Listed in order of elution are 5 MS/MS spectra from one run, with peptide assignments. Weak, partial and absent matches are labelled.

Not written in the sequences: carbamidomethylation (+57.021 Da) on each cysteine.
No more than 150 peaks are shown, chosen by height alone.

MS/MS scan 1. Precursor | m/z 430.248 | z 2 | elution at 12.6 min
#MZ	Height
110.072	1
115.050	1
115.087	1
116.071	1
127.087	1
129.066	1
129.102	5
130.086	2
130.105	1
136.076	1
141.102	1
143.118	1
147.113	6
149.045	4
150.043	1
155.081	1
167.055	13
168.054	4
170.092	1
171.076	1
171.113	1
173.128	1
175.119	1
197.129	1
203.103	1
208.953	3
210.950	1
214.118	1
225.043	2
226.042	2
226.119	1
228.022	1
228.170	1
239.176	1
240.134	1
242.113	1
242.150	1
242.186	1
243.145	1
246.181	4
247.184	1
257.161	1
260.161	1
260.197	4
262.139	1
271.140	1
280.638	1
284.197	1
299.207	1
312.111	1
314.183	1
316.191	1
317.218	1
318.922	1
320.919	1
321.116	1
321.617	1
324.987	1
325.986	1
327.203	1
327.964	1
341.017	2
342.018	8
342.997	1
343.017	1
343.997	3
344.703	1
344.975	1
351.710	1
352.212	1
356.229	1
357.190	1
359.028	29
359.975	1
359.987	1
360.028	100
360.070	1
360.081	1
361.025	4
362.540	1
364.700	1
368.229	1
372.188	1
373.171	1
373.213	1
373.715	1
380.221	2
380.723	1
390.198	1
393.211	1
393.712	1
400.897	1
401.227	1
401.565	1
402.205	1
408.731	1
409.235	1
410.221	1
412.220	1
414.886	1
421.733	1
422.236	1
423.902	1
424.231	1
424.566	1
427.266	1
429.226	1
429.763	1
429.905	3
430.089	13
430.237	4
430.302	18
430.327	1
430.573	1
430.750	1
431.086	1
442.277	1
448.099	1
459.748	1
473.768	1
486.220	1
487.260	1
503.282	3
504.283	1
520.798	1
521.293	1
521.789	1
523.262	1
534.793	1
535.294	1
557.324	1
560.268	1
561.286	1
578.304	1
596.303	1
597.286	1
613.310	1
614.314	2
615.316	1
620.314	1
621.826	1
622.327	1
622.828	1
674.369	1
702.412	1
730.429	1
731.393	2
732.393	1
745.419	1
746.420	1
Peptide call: KGIEADVK
Confidence: favoured, 65%
Alternative assignments: anything else [outside chance, 35%]
Annotation: y1 = 147.113; y2 = 246.181; y5 = 561.286; y6 = 674.369; y7 = 731.393; b3 = 299.207; b6 = 614.314; b7 2+ = 357.190; y1-H2O = 129.102; y1-NH3 = 130.086; y2-H2O = 228.170; b6-H2O = 596.303; b6-NH3 = 597.286; parent-NH3 2+ = 421.733; y1-H2O isotope = 130.105; y2 isotope = 247.184; parent-NH3 2+ isotope = 422.236; b6 isotope = 615.316; y7 isotope = 732.393

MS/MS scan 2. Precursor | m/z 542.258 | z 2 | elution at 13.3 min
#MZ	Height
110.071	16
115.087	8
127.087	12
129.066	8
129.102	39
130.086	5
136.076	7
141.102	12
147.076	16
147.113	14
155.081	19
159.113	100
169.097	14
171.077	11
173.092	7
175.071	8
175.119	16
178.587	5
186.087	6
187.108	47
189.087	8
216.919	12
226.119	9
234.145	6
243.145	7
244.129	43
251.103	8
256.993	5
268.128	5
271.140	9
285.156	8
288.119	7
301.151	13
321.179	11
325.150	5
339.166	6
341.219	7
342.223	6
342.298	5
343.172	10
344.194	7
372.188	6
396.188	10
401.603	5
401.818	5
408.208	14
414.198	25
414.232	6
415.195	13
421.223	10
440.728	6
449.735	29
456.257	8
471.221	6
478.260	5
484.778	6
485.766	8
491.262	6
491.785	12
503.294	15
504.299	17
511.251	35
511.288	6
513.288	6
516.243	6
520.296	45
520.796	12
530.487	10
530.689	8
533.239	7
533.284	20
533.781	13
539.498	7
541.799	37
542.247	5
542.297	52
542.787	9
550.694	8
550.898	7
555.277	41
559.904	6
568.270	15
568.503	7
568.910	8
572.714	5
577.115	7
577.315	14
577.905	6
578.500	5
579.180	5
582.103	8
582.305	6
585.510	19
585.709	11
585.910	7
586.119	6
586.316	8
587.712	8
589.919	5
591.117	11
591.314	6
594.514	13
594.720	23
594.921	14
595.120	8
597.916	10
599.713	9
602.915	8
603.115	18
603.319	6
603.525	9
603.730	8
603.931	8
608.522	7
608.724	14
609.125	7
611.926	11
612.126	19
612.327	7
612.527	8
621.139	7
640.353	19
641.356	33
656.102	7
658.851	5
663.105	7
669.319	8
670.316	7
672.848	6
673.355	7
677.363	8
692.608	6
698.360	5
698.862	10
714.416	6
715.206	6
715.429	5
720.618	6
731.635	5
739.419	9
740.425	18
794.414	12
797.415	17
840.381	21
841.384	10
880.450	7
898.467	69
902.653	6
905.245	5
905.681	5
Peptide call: no confident match

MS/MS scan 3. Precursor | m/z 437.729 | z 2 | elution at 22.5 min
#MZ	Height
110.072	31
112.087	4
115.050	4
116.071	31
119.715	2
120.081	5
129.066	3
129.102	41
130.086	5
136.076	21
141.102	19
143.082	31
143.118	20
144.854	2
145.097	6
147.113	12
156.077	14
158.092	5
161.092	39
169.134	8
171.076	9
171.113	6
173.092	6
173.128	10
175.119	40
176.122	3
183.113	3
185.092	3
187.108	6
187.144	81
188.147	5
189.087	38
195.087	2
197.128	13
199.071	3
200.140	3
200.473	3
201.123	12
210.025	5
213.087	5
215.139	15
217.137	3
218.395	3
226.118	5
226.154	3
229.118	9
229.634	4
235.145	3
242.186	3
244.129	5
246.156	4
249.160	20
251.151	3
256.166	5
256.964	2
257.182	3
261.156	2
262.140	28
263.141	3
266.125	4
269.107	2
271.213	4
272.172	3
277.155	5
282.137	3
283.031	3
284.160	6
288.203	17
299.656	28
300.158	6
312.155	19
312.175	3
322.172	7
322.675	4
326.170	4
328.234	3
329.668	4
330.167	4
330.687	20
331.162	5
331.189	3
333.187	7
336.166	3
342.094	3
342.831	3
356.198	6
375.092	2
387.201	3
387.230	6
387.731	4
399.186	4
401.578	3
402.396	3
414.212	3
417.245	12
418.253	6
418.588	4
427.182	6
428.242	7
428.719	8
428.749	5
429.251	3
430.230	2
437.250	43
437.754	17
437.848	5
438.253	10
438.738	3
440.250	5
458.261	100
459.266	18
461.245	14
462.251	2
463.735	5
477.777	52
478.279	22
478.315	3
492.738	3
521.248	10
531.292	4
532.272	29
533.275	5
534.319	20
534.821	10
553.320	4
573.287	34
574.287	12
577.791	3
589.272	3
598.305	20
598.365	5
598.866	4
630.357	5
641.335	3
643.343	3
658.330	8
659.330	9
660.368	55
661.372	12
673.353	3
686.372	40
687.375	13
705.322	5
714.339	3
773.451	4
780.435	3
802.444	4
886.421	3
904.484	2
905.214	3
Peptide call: STIDPVDK
Confidence: probable, 90%
Modifications: none
Formula: C37H63N9O15
Order taken from the database: S1-T2, P5-V6
Annotation: y1 = 147.113; y2 = 262.140; y4 = 458.261; y4 2+ = 229.634; y5 = 573.287; y6 = 686.372; b2 = 189.087; y1-H2O = 129.102; y1-NH3 = 130.086; y2-H2O = 244.129; y4-H2O = 440.250; b2-H2O = 171.076; b3-H2O = 284.160; b4-H2O = 399.186; a2 = 161.092; int. DPV = 312.155; int. IDP = 326.170; int. TID = 330.167; int. DPVD = 427.182; y2 isotope = 263.141; y4 isotope = 459.266; y5 isotope = 574.287; y6 isotope = 687.375

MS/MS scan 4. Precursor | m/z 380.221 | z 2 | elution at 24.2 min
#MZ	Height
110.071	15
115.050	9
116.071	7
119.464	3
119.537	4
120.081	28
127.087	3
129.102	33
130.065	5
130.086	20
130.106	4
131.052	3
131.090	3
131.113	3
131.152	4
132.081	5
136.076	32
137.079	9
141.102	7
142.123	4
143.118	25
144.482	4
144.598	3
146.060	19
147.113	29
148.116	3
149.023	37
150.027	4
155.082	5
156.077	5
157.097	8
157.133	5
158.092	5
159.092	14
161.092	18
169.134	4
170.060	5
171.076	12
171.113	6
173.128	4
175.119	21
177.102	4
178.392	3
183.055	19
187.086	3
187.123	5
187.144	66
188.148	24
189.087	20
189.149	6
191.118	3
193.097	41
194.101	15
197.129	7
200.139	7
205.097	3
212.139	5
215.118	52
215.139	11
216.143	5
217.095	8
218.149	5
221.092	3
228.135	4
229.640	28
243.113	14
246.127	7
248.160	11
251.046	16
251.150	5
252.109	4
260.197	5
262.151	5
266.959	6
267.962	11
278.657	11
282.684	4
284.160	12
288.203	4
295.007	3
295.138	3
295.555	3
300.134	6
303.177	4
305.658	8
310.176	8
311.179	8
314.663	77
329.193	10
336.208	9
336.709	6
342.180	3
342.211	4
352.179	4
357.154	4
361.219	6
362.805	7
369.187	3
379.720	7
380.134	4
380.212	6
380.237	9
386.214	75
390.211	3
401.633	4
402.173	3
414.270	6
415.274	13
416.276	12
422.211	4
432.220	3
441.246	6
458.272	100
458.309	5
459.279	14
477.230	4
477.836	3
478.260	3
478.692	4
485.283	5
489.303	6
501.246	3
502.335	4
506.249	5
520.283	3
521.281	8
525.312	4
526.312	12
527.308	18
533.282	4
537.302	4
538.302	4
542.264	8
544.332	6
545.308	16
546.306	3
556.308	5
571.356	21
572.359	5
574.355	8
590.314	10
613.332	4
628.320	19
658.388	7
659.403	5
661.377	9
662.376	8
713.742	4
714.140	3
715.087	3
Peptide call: TSLPVSR
Confidence: probable, 95%
Modifications: none
Formula: C32H58N10O11
Order taken from the database: none
Annotation: y1 = 175.119; y2 = 262.151; y3 = 361.219; y4 = 458.272; y4 2+ = 229.640; y5 = 571.356; y6 = 658.388; b2 = 189.087; y1-NH3 = 158.092; y4-NH3 = 441.246; b2-H2O = 171.076; b3-H2O = 284.160; a2 = 161.092; y4 isotope = 459.279; y5 isotope = 572.359

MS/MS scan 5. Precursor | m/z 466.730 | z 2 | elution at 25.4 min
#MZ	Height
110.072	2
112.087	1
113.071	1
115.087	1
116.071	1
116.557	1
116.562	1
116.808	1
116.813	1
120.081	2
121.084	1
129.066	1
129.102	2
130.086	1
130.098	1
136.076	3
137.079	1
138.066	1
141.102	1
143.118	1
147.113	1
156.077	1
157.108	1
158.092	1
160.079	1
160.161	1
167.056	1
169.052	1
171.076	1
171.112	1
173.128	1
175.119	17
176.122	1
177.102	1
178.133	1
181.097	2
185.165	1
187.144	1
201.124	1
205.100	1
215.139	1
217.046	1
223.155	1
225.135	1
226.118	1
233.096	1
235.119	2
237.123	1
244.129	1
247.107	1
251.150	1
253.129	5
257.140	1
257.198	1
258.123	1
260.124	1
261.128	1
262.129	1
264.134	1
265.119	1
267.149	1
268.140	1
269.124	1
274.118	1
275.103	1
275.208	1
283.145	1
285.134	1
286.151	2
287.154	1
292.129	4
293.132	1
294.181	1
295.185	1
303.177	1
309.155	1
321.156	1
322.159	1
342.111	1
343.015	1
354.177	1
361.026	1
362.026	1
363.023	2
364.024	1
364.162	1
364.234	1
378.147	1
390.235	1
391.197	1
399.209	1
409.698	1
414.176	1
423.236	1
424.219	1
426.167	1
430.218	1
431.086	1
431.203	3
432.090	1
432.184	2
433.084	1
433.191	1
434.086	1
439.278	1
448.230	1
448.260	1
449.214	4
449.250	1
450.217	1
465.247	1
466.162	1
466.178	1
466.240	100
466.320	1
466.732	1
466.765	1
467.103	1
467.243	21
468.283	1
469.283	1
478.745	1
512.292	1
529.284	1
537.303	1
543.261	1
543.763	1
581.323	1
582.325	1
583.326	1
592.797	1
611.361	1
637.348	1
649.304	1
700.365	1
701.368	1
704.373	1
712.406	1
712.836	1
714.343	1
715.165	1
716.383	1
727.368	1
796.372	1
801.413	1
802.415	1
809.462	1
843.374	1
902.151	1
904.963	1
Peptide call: MTYFDKK
Confidence: probable, 90%
Modifications: none
Formula: C43H65N9O12S
Order taken from the database: none
Annotation: y1 = 147.113; y2 = 275.208; y3 = 390.235; y4 = 537.303; y5 = 700.365; y6 = 801.413; b2 = 233.096; y1-H2O = 129.102; y1-NH3 = 130.086; y2-H2O = 257.198; b3-H2O = 378.147; a2 = 205.100; parent 2+ = 466.732; imm F = 120.081; imm Y = 136.076; imm F isotope = 121.084; imm Y isotope = 137.079; y5 isotope = 701.368; y6 isotope = 802.415

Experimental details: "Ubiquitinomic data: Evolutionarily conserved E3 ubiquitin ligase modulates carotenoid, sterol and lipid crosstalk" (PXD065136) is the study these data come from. Sampled organism(s): Phaffia rhodozyma. The sample: strain: CBS 6938; genotype: wild type; material: cells; time: 12 h culture; extract: K-ε-GG ubiquitin remnant peptide enrichment. Proteolysis was carried out with trypsin. Acquired on Q Exactive HF-X with HCD.